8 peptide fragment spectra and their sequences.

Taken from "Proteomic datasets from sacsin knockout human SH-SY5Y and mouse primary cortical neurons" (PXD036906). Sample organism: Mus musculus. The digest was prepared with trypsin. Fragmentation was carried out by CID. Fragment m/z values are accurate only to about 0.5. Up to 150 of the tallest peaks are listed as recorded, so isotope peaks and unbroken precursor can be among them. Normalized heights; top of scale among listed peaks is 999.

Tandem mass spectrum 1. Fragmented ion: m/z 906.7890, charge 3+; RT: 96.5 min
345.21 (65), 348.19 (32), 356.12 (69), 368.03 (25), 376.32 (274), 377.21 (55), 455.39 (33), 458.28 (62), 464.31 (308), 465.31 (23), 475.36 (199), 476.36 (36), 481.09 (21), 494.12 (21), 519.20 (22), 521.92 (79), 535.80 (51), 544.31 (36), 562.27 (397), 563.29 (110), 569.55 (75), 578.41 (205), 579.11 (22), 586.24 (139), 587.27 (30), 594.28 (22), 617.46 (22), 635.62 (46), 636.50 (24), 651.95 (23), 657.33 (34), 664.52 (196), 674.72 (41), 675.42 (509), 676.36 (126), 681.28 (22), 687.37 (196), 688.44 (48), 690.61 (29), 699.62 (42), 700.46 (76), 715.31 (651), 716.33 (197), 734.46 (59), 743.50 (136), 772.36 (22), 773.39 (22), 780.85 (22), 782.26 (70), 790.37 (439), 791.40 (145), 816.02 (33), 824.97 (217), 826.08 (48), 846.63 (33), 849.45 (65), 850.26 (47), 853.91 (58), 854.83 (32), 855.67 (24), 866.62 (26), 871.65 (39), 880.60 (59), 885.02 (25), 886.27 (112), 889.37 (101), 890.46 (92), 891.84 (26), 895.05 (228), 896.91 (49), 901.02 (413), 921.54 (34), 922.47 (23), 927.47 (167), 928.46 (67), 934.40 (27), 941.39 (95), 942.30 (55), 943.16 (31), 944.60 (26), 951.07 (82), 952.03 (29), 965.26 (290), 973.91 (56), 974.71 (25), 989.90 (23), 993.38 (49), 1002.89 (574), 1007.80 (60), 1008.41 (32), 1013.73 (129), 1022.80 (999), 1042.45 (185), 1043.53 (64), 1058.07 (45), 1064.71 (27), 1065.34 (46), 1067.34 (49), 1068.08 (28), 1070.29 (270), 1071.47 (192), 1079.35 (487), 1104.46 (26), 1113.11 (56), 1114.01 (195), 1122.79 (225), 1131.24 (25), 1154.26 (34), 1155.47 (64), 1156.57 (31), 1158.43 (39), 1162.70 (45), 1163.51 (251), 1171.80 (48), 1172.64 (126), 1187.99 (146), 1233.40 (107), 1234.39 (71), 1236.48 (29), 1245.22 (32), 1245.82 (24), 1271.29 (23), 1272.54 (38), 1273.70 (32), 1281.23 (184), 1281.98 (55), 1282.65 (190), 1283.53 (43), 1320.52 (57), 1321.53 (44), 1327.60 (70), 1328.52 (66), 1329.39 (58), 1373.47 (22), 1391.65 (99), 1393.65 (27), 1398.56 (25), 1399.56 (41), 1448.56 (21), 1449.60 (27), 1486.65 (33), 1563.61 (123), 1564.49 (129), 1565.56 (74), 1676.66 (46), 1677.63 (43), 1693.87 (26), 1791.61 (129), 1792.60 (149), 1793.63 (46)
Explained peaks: 376.32 = y1 +K[TMT6plex], 475.36 = y2 +V, 562.27 = y3 +S, 675.42 = y4 +L, 790.37 = y5 +D, 927.47 = y6 +H, 464.31 = y6++, 1042.45 = y7 +D, 578.41 = y8++ +L, 1327.60 = y10 +GD, 664.52 = y10++, 743.50 = y12++ +SA, 824.97 = y13++ +Y, 889.37 = y14++ +E, 1002.89 = y16++ +PE, 1187.99 = y19++ +LQE, 345.21 = b1 +[TMT6plex]-D, 586.24 = b3 +LQ, 715.31 = b4 +E, 941.39 = b6 +PE, 1233.40 = b8 +EY, 1320.52 = b9 +S, 1391.65 = b10 +A, 1448.56 = b11 +G, 1563.61 = b12 +D, 1676.66 = b13 +L, 1791.61 = b14 +D, 965.26 = b15++ +H, 1022.80 = b16++ +D, 1079.35 = b17++ +L, 657.33 = y4-H2O, 772.36 = y5-H2O, 687.37 = b10-H2O++ or a4, 1122.79 = b18++ or y18-NH3++, 1163.51 = b19-NH3++ or b19-H2O++, 901.02 = p-H2O+++, 377.21 = y1 isotope, 476.36 = y2 isotope, 563.29 = y3 isotope, 587.27 = b3 isotope, 676.36 = y4 isotope, 716.33 = b4 isotope, 791.40 = y5 isotope, 928.46 = y6 isotope, 942.30 = b6 isotope, 1043.53 = y7 isotope, 1234.39 = b8 isotope, 1321.53 = b9 isotope, 1328.52 = y10 isotope, 1564.49 = b12 isotope, 1677.63 = b13 isotope, 1792.60 = b14 isotope
Match: [TMT6plex]-DLQEPEEYSAGDLDHDLSVK[TMT6plex]
Probability correct: 99%
Elemental formula: C112[13C]8H186N26[15N]2O43
Precursor error: +0.5 ppm
Organism: Mus musculus

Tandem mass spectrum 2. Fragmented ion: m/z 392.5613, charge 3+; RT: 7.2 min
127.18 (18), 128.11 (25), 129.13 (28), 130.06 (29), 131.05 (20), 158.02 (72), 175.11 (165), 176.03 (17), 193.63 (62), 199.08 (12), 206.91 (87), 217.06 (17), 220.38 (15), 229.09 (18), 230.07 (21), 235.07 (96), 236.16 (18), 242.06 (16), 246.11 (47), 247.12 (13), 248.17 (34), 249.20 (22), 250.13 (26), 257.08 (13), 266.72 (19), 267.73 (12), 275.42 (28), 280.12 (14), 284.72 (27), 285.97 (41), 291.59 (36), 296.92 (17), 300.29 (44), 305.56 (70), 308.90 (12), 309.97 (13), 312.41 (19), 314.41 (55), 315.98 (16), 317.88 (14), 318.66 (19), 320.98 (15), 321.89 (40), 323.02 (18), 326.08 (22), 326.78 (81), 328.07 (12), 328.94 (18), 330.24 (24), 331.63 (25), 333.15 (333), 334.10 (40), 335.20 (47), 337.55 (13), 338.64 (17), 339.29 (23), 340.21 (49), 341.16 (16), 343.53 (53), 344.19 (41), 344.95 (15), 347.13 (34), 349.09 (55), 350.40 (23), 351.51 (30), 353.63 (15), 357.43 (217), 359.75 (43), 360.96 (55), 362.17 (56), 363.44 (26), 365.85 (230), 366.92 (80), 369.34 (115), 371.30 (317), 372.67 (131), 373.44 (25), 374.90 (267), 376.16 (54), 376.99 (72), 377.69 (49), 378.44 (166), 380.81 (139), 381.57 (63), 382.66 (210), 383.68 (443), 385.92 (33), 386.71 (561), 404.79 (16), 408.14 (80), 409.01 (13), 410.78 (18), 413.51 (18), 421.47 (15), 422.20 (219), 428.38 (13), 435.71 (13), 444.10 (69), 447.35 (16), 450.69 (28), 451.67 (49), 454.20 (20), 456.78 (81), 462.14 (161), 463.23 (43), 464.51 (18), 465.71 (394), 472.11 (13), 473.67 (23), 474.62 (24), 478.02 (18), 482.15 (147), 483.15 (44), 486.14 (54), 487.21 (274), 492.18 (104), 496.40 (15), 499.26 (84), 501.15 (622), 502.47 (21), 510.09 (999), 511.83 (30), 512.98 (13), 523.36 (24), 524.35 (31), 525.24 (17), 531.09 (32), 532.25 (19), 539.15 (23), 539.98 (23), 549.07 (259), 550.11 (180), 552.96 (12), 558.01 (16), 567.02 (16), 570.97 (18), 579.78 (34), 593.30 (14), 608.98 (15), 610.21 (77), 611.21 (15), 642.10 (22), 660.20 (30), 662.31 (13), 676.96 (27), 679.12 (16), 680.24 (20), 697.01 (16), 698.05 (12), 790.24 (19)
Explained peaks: 175.11 = y1 +R, 246.11 = y2 +A, 333.15 = y3 +S, 462.14 = y4 +E, 549.07 = y5 +S, 499.26 = b2 +[TMT6plex]-RL, 422.20 = b5++ +QSE, 465.71 = b6++ +S, 501.15 = b7++ +A, 456.78 = b6-H2O++, 386.71 = p-H2O+++, 463.23 = y4 isotope
Match: [TMT6plex]-RLQSESAR
Probability correct: 99%
Elemental formula: C45[13C]4H87N16[15N]O16
Precursor error: -0.0 ppm
Organism: Mus musculus

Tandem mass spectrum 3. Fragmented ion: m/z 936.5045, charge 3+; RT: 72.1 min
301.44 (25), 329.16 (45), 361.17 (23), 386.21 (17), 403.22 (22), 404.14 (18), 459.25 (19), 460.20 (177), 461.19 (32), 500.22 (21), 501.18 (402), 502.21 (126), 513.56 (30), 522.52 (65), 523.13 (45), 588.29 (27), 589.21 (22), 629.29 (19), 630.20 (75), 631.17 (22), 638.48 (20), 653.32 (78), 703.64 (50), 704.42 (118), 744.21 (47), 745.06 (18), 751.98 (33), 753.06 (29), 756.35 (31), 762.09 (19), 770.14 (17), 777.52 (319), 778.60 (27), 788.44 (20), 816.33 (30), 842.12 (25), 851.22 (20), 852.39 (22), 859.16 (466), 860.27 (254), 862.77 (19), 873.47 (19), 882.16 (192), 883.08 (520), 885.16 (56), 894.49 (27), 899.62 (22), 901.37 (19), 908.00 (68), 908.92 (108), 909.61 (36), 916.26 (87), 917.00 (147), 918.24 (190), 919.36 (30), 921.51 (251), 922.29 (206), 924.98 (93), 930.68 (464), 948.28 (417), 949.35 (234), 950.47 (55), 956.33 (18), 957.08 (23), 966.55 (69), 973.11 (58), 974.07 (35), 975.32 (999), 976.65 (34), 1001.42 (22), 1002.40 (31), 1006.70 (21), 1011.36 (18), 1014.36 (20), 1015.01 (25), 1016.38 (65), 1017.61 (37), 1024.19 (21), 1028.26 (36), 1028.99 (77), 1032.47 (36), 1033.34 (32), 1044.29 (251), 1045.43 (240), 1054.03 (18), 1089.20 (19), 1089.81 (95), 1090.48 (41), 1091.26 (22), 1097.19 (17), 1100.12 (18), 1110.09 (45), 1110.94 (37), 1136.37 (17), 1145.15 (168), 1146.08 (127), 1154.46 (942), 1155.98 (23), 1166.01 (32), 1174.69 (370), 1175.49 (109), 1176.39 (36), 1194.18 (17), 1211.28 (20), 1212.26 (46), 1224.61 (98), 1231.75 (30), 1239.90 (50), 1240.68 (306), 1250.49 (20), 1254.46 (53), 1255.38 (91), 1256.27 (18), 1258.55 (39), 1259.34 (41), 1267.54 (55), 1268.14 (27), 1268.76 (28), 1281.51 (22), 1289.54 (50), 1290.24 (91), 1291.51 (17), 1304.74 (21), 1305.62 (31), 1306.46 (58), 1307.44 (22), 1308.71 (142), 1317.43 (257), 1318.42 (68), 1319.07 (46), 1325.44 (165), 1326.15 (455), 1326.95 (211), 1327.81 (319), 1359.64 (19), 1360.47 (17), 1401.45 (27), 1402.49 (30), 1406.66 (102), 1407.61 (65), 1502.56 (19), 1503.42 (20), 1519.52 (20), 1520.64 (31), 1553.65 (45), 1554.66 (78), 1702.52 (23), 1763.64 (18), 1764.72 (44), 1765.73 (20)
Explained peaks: 361.17 = y3 +SVR, 460.20 = y4 +V, 948.28 = y8, 1305.62 = y9 +K[TMT6plex], 1406.66 = y10 +T, 1553.65 = y11 +F, 777.52 = y11++, 882.16 = y13++ +PI, 918.24 = y14++ +A, 975.32 = y15++ +N, 1032.47 = y16++ +D, 1089.81 = y17++ +N, 1154.46 = y18++ +E, 329.16 = b1 +[TMT6plex]-V, 501.18 = b3 +GD, 630.20 = b4 +E, 744.21 = b5 +N, 859.16 = b6 +D, 1044.29 = b8 +NA, 1254.46 = b10 +PI, 1401.45 = b11 +F, 1502.56 = b12 +T, 1110.09 = b16++, 1174.69 = b17++ +E, 1224.61 = b18++ +V, 1267.54 = b19++ +S, 1317.43 = b20++ +V, 908.92 = y14-H2O++, 1145.15 = y18-H2O++, 921.51 = b13-H2O++, 461.19 = y4 isotope, 502.21 = b3 isotope, 631.17 = b4 isotope, 745.06 = b5 isotope, 860.27 = b6 isotope, 949.35 = y8 isotope, 1407.61 = y10 isotope, 1503.42 = b12 isotope
Match: [TMT6plex]-VGDENDNAPIFTK[TMT6plex]PVYEVSVR
Probability correct: 99%
Elemental formula: C120[13C]8H201N29[15N]2O39
Precursor error: +0.3 ppm
Organism: Mus musculus

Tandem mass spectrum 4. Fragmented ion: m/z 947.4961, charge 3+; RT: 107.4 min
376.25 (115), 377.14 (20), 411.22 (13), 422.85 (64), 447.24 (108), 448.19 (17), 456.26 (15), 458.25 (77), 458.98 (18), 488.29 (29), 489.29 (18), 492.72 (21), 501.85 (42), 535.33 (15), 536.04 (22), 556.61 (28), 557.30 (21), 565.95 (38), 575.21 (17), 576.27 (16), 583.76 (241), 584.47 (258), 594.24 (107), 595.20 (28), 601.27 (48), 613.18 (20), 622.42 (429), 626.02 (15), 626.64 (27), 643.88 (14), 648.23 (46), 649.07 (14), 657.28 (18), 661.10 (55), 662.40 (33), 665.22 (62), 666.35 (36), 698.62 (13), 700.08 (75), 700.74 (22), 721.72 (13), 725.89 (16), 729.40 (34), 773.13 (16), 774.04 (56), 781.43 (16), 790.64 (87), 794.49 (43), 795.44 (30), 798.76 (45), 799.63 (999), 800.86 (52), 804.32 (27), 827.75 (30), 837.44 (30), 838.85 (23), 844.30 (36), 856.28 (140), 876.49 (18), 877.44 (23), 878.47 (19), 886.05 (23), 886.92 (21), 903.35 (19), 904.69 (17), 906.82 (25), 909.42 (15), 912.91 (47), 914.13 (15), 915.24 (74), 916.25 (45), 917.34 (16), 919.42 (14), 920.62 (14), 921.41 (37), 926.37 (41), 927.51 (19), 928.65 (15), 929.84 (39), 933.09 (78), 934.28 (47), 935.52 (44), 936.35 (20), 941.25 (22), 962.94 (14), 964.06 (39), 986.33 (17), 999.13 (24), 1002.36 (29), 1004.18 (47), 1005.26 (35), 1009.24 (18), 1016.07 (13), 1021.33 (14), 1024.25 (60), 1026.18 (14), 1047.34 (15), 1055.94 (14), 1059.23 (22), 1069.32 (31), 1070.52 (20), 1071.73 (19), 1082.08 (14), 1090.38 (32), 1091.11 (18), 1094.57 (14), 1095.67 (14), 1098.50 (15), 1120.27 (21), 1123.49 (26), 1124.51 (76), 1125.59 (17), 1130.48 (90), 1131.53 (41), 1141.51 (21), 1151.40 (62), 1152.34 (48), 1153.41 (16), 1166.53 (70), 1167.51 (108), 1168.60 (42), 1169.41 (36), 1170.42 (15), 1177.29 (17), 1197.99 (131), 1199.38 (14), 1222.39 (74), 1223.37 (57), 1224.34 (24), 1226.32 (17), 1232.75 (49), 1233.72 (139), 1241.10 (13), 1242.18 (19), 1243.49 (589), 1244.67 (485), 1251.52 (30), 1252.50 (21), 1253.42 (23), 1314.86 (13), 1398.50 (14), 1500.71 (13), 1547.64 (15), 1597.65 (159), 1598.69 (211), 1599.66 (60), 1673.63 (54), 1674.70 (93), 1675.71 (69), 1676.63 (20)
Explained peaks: 376.25 = y1 +K[TMT6plex], 447.24 = y2 +A, 594.24 = y3 +F, 665.22 = y4 +A, 1597.65 = y12, 799.63 = y12++, 856.28 = y13++ +L, 999.13 = y16++ +ASQ, 601.27 = b3 +[TMT6plex]-EEI, 729.40 = b4 +Q, 844.30 = b5 +D, 915.24 = b6 +A, 1002.36 = b7 +S, 1130.48 = b8 +Q, 1243.49 = b9 +L, 622.42 = b9++, 1197.99 = b19++, 790.64 = y12-H2O++ or y12-NH3++, 377.14 = y1 isotope, 448.19 = y2 isotope, 595.20 = y3 isotope, 666.35 = y4 isotope, 916.25 = b6 isotope, 1131.53 = b8 isotope, 1244.67 = b9 isotope
Match: [TMT6plex]-EEIQDASQLPPSFDLFEAFAK[TMT6plex]
Probability correct: 99%
Elemental formula: C125[13C]8H200N26[15N]2O40
Precursor error: -0.7 ppm
Organism: Mus musculus

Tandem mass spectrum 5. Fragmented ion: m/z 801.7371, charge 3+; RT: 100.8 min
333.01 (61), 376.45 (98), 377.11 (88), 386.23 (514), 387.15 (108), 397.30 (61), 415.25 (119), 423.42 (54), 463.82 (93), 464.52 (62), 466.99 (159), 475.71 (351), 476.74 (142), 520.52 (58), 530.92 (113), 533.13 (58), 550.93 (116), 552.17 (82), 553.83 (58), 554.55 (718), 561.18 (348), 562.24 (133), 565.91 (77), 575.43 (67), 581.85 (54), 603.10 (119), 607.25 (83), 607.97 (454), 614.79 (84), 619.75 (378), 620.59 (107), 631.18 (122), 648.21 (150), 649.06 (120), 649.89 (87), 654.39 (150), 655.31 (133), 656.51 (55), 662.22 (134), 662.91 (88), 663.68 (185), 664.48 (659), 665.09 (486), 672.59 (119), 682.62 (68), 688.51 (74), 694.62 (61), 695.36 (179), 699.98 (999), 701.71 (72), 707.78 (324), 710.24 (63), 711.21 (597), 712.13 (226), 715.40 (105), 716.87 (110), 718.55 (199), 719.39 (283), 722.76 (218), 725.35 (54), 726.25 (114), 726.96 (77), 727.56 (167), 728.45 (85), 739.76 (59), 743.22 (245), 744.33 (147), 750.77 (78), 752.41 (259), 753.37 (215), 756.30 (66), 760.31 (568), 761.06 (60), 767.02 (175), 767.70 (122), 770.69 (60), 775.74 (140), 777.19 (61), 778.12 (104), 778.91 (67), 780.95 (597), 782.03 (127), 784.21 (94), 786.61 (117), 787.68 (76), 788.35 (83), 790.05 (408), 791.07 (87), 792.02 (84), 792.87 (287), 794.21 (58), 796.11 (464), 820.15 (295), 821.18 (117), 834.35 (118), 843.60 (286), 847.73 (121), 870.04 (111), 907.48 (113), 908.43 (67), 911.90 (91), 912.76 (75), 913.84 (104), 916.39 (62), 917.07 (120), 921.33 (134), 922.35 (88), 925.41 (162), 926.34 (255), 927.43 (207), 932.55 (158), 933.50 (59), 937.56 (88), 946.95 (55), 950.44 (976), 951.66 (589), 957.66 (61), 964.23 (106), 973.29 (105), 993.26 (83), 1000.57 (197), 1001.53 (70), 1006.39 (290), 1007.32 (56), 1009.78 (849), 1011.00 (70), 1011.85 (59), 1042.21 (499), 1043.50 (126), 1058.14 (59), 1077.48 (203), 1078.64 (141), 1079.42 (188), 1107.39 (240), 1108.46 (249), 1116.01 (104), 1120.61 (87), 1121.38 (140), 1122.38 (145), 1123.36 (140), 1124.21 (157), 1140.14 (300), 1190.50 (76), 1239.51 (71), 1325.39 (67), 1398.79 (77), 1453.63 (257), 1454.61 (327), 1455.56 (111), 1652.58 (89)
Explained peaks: 386.23 = y4, 752.41 = y8, 950.44 = y10 +PT, 475.71 = y10++, 711.21 = b4, 921.33 = b6 +PL, 1107.39 = b8 +GE, 1453.63 = b11 +MSQ, 727.56 = b11++, 925.41 = b15++, 1009.78 = b17++ +PA, 1058.14 = b18++ +P, 767.02 = b12-H2O++, 916.39 = b15-H2O++, 554.55 = y6 or b8++, 796.11 = p-H2O+++, 387.15 = y4 isotope, 712.13 = b4 isotope, 922.35 = b6 isotope
Match: [TMT6plex]-NFGYPLGEMSQPTPTPAPGGR
Probability correct: 90%
Elemental formula: C104[13C]4H164N27[15N]O32S
Precursor error: +0.1 ppm
Organism: Mus musculus

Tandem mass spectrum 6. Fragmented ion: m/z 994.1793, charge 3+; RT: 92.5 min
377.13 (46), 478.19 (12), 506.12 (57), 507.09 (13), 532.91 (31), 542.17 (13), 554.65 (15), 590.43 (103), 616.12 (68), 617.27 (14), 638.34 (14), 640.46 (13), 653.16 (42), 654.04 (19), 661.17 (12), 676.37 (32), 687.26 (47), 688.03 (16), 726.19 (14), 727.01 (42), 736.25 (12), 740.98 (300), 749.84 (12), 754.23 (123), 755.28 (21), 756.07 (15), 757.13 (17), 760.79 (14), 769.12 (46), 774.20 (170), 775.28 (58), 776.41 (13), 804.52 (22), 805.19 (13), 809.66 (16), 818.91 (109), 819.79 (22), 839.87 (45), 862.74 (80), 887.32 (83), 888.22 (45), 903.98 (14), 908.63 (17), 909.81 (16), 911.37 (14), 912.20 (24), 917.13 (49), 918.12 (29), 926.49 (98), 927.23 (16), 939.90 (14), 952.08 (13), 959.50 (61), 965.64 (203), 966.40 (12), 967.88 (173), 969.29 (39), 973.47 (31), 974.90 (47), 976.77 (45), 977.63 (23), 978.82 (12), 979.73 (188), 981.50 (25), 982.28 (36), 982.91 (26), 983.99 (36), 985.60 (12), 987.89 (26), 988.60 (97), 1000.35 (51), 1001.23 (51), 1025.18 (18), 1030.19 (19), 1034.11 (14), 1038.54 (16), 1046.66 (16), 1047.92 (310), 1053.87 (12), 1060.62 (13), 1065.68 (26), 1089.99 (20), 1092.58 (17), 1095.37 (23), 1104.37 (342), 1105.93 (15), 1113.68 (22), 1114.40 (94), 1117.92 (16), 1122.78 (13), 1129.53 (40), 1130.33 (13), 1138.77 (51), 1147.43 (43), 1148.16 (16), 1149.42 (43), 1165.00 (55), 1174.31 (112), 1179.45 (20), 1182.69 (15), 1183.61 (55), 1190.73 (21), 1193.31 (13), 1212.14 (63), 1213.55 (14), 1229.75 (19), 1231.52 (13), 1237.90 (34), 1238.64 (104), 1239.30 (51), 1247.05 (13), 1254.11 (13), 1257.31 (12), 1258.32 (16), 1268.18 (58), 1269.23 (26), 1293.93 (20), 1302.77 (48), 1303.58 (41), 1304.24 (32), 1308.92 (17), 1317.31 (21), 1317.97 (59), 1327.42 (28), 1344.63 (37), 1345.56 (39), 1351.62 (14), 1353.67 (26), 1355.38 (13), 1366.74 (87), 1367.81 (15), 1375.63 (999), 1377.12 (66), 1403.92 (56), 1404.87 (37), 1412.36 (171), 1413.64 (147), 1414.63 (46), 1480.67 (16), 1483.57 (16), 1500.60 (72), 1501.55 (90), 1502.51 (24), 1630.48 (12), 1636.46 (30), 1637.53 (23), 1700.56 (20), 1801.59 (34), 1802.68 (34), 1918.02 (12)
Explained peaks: 616.12 = y6, 687.26 = y7 +A, 774.20 = y8 +S, 887.32 = y9 +I, 1000.35 = y10 +L, 1129.53 = y11 +E, 1344.63 = y13 +SQ, 1500.60 = y15 +GV, 1114.40 = y22++, 1237.90 = y24++ +FT, 377.13 = b1 +[TMT6plex]-F, 506.12 = b2 +E, 653.16 = b3 +F, 754.23 = b4 +T, 590.43 = b8++, 740.98 = b11++ +TAE, 818.91 = b13++ +GV, 926.49 = b15++ +SQ, 1047.92 = b17++ +EL, 1104.37 = b18++ +I, 1147.43 = b19++ +S, 1268.18 = b22++ +AGL, 1375.63 = b24++ +VD, 1366.74 = b24-NH3++, 1174.31 = b20-H2O++ or b20-NH3++, 507.09 = b2 isotope, 617.27 = y6 isotope, 654.04 = b3 isotope, 755.28 = b4 isotope, 775.28 = y8 isotope, 888.22 = y9 isotope, 1130.33 = y11 isotope, 1345.56 = y13 isotope
Match: [TMT6plex]-FEFTPGRDTAEGVSQELISAGLVDGR
Probability correct: 99%
Elemental formula: C127[13C]4H207N34[15N]O44
Precursor error: +0.7 ppm

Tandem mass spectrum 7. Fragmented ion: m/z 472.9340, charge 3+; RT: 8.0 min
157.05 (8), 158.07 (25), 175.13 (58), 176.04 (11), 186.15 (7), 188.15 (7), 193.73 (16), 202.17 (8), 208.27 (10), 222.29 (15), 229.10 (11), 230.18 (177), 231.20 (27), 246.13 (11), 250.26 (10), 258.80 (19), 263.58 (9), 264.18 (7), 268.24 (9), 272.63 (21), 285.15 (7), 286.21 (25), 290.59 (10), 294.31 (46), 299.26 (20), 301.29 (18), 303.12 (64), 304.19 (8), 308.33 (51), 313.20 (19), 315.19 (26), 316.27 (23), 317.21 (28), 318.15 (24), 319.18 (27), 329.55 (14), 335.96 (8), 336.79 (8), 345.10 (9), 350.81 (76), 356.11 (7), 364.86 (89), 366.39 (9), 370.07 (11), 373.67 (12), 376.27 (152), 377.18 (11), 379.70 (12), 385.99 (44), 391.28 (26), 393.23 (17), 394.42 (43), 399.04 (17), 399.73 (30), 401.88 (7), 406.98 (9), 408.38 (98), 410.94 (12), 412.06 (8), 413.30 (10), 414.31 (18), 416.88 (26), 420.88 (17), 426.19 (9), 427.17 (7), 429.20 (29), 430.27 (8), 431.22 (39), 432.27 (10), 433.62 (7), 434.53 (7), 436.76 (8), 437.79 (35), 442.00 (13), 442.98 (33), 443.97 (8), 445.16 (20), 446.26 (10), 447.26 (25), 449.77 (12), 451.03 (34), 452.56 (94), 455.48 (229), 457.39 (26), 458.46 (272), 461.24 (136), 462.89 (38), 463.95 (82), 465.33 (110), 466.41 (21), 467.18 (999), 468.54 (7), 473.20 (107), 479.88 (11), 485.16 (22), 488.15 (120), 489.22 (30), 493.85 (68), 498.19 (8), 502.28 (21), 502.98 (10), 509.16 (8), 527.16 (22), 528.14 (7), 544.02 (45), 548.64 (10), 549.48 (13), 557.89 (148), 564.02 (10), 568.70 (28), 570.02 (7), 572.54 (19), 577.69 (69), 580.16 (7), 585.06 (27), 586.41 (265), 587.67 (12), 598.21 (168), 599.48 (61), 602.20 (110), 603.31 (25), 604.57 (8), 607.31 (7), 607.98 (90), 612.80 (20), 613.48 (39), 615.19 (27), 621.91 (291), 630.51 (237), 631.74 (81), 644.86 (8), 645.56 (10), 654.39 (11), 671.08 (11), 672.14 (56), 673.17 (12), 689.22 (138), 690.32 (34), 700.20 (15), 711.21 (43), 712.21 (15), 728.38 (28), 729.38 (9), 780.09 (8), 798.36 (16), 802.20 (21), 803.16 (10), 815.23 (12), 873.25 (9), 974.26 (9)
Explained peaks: 175.13 = y1 +R, 303.12 = y3 +GA, 431.22 = y4 +Q, 488.15 = y5 +G, 602.20 = y6 +N, 689.22 = y7 +S, 802.20 = y8 +L, 615.19 = b4, 728.38 = b5 +L, 364.86 = b5++, 408.38 = b6++ +S, 465.33 = b7++ +N, 493.85 = b8++ +G, 557.89 = b9++ +Q, 586.41 = b10++ +G, 621.91 = b11++ +A, 598.21 = b4-NH3, 467.18 = p-H2O+++, 432.27 = y4 isotope, 489.22 = y5 isotope, 603.31 = y6 isotope, 690.32 = y7 isotope, 729.38 = b5 isotope, 803.16 = y8 isotope
Match: [TMT6plex]-RGTALSNGQGAR
Probability correct: 99%
Elemental formula: C54[13C]4H102N21[15N]O19
Precursor error: +0.4 ppm
Organism: Mus musculus

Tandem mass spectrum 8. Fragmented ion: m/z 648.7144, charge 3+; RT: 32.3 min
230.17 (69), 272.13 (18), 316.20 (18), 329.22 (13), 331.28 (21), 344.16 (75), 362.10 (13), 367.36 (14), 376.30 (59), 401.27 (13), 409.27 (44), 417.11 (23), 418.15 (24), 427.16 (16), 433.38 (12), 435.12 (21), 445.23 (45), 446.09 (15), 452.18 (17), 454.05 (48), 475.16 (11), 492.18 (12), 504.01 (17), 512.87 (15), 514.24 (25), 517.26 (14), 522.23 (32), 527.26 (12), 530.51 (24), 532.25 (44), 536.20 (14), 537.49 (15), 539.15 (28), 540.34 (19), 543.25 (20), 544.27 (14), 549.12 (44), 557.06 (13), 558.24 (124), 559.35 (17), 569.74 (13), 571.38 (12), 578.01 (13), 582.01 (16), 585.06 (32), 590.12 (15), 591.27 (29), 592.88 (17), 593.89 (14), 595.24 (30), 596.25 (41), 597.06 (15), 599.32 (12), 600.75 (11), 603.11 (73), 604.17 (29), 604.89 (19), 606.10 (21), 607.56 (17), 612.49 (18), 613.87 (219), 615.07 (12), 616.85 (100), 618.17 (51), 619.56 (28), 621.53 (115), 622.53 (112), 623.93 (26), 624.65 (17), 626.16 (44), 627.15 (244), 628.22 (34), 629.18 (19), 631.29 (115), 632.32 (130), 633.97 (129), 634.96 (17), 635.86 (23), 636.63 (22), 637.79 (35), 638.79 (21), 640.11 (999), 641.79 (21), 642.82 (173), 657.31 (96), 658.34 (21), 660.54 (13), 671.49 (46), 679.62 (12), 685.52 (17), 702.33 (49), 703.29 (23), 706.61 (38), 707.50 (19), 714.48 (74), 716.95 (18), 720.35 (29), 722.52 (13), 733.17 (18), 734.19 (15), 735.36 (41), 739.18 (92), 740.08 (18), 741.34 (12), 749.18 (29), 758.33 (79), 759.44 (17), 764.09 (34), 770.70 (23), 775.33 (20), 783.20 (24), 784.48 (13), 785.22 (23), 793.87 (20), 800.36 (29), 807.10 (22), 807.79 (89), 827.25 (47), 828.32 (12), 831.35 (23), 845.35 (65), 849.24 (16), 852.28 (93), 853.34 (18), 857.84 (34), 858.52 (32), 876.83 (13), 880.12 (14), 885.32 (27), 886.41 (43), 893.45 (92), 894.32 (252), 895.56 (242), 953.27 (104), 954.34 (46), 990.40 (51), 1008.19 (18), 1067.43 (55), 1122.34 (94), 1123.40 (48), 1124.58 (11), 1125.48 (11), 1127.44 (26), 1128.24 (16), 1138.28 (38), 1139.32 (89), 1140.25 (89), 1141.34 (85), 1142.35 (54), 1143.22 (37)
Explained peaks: 376.30 = y1 +K[TMT6plex], 532.25 = y3 +GV, 702.33 = y5 +VA, 714.48 = y12++, 764.09 = y13++ +V, 807.79 = y14++ +S, 331.28 = b1 +[TMT6plex]-T, 418.15 = b2 +S, 703.29 = y5 isotope
Match: [TMT6plex]-TSVGSRPQAEVAGVK[TMT6plex]
Probability correct: 90%
Elemental formula: C78[13C]8H148N22[15N]2O26
Precursor error: +0.4 ppm
Organism: Mus musculus